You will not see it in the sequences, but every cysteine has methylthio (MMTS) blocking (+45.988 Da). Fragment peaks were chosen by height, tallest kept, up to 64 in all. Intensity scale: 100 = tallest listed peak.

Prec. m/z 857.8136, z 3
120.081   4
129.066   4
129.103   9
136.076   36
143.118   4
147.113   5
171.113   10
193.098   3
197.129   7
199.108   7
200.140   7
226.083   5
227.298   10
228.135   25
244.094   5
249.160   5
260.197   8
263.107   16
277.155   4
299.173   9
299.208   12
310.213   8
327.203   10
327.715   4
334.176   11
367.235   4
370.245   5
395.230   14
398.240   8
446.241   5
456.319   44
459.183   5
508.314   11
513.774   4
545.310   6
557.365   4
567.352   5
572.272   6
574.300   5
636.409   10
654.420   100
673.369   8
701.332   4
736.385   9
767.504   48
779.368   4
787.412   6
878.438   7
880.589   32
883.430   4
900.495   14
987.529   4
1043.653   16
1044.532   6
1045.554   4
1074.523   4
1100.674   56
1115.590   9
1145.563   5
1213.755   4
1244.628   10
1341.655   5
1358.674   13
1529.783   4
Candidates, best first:
  VAGVAFQNLSGAENIGYIIPTPVIK, probability 99%
Precursor mass error: +3.2 ppm | Cleavages seen: 21 of 24 | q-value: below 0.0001 | Neutral mass: 2570.419 Da | Residues whose order the peaks leave open: V1-A2, G11-A12, P22-V23
Matched peaks: y6 (654.420), y10 (1100.674), y7 (767.504), y4 (456.319), imm. Y (136.076), y8 (880.589), b3 (228.135), y9 (1043.653), int. PTPV (395.230), b9 (900.495), b14 (1358.674), a4 (299.208), int. IGY (334.176), int. PTPVI (508.314), y6-H2O (636.409), b4 (327.203), b2 (171.113), b13 (1244.628), b12 (1115.590), y1-H2O (129.103), int. AGVA (299.173), b7 (673.369), y2 (260.197), int. PVI (310.213), b5 (398.240), int. PV (197.129), int. PT (199.108), a3 (200.140), b6 (545.310), b8 (787.412), int. VAFQ (446.241), int. EN (244.094), int. YI-CO (249.160), y1 (147.113), a5 (370.245), b14-NH3 (1341.655), int. EN-H2O (226.083), a2 (143.118), y11 (1213.755), imm. F (120.081), y5 (557.365), int. AG (129.066), y6++ (327.715), b10 (987.529), int. YI (277.155)

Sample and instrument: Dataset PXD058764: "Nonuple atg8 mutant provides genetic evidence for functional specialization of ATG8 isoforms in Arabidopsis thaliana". The sample analysed here came from Arabidopsis thaliana. Experimental condition: strain: Col-0; material: seedlings, 7-day-old; extract: streptavidin pull-down of biotinylated proteins, on-bead trypsin digest. Proteins were digested with trypsin. Data were collected with HCD fragmentation on Orbitrap Exploris 480.